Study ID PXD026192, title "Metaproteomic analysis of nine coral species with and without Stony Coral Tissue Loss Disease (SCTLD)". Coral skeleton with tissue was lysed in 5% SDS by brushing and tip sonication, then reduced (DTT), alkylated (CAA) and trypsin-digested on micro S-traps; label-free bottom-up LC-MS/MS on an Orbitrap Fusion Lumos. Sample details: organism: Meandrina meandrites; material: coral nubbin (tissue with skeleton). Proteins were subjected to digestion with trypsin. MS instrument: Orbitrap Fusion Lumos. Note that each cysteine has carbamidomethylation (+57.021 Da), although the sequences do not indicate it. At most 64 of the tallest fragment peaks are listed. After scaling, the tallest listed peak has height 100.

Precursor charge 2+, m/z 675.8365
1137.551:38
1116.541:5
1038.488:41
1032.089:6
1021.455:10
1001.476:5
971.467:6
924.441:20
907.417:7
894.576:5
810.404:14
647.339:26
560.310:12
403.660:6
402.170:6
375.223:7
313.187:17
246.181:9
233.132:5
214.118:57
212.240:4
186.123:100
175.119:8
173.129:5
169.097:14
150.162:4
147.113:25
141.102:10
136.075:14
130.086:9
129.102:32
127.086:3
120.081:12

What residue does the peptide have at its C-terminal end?
Lysine, i.e. K.

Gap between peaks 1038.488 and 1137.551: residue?
The separation is 99.063, consistent with valine (V) at residue mass 99.068.

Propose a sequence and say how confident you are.
NVVNNYSNAEVK, very high

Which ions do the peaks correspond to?
129.10 [y1-H2O+]; 130.09 [y1-NH3+]; 136.08 [Y immonium]; 147.11 [y1+]; 186.12 [a2+]; 214.12 [b2+]; 246.18 [y2+]; 313.19 [b3+]; 375.22 [y3+]; 647.34 [y6+]; 810.40 [y7+]; 907.42 [y8-NH3+]; 924.44 [y8+]; 1021.46 [y9-NH3+]; 1038.49 [y9+]; 1137.55 [y10+]

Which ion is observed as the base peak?
The peak at m/z 186.123 is the ion a2+, which here means the first 2 residues (NV), charge 1+, minus CO.